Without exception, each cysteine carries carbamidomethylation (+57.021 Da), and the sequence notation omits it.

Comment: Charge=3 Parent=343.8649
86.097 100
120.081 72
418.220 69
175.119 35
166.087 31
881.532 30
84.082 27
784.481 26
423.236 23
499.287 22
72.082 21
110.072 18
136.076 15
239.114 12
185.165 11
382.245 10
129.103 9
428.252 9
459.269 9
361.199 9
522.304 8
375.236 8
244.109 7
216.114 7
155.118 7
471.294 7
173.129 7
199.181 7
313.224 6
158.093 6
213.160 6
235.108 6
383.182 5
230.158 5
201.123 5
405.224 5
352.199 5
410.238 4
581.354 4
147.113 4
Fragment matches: 175.119 -> y1+ | 361.199 -> y2+ | 418.220 -> y3+ | 313.224 -> b3+ | 428.252 -> b4+ | 499.287 -> b5+ | 158.093 -> y1-NH3+ | 410.238 -> b4-H2O+ | 471.294 -> a5+ | 84.082 -> K-NH3 immonium | 86.097 -> L/I immonium
Best hit: KLADALGWR
Confidence: 0.99
PTMs: none; Calculated mass: 1028.5767 Da; Error: -3.7 ppm; Bonds covered: 6 of 8; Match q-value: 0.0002; Protein's organism: Sordaria macrospora

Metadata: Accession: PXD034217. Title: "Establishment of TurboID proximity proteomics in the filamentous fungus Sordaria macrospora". Sample origin: Sordaria macrospora. Sample conditions: material: mycelium; medium: Sordaria Westergaard's medium with 50 nM biotin and 40 mg/L arginine; time: 4 days growth; treatment: biotin boost 10 µM, 30 min; extract: biotin affinity purification (Strep-Tactin). The proteins had been digested by trypsin. The mass spectrometer used for acquisition was Q Exactive HF. Fragment peaks have been charge-reduced to 1+ wherever their charge could be determined.